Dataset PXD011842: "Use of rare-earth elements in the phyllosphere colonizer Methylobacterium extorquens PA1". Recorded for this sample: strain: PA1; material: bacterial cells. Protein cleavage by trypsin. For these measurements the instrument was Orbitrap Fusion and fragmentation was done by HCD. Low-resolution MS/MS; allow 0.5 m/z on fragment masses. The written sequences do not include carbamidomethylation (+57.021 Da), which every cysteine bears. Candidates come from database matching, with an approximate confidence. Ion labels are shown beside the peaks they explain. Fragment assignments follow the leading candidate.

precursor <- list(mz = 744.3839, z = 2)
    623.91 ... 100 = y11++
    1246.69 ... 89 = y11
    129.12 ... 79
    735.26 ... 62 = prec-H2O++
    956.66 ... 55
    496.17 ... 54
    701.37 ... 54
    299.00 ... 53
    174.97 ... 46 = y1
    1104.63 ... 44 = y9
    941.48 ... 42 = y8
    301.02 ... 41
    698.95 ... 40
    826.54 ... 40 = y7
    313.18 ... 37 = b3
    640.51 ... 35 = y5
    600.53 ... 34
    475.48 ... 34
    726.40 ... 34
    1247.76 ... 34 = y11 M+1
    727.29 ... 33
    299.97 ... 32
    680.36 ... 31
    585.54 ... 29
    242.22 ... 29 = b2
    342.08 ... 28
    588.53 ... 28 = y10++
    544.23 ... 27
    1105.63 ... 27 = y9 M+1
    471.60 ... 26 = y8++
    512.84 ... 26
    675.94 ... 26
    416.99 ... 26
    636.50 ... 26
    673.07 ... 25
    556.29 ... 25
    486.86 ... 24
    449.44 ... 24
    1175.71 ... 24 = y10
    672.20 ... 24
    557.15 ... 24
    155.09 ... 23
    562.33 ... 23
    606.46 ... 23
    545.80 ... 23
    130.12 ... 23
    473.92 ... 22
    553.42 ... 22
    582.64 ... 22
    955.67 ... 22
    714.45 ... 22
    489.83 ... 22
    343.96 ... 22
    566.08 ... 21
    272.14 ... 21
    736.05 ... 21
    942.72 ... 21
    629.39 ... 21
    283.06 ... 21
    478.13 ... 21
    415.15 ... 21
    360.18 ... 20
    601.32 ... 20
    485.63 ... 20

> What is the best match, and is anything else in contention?
#1 LKAAYDADHNTLR - 98%